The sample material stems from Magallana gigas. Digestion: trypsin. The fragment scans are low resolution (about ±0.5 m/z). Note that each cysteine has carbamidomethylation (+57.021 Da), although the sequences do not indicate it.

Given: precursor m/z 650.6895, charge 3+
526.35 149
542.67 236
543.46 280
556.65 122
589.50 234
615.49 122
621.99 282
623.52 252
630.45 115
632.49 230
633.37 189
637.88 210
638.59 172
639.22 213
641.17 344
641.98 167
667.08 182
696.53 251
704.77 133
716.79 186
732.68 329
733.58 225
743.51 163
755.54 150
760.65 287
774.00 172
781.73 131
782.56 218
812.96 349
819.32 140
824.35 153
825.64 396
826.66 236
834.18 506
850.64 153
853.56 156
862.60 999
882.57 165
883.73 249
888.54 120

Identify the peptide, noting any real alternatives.
SPVFSHLSASLQGLHTIR
Estimated probability: 99%

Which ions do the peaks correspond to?
834.18,y15(2+)
760.65,y14(2+)
696.53,y6
883.73,y16(2+)
824.35,y7
526.35,y4
781.73,b15(2+)
888.54,b17(2+)

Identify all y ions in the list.
y4, y6, y7, y14, y15 and y16.